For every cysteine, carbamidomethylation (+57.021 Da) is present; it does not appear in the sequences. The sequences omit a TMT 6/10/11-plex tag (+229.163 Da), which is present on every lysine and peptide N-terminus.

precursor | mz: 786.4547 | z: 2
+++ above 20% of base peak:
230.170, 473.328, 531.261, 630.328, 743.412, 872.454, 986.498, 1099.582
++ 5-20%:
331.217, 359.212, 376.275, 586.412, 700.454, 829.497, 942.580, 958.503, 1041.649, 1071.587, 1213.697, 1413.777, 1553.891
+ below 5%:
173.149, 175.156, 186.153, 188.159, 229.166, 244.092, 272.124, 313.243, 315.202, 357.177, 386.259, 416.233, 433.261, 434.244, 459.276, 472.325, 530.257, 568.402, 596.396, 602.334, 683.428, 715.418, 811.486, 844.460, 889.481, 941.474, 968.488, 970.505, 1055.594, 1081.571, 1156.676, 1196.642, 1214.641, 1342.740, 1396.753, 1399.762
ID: EGDVIENLPK
Match confidence: 99%
Precursor mass error: -1.5 ppm
Share of listed intensity explained: 89%
Neutral mass: 1570.895 Da
Residues the ladder does not order: none
Peaks accounted for: 230.17 -> intact tag, 244.09 -> internal EN, 272.12 -> internal GDV, 331.22 -> a1, 357.18 -> internal IEN, 359.21 -> b1, 376.28 -> y1, 416.23 -> b2, 473.33 -> y2, 531.26 -> b3, 568.40 -> y3-18, 586.41 -> y3, 602.33 -> a4, 630.33 -> b4, 683.43 -> y4-17, 700.45 -> y4, 715.42 -> a5, 743.41 -> b5, 811.49 -> y5-18, 829.50 -> y5, 844.46 -> a6, 872.45 -> b6, 942.58 -> y6, 958.50 -> a7, 968.49 -> b7-18, 986.50 -> b7, 1041.65 -> y7, 1071.59 -> a8, 1081.57 -> b8-18, 1099.58 -> b8, 1156.68 -> y8, 1196.64 -> b9, 1213.70 -> y9

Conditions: Biological source: Staphylococcus aureus. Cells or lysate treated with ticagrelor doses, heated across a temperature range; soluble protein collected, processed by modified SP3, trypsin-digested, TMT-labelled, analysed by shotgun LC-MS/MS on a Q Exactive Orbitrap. Experimental condition: tmt mix: ticagrelor doses and temperatures (2D thermal proteome profiling). Proteolytic enzyme: trypsin. The mass spectrometer used for acquisition was Q Exactive.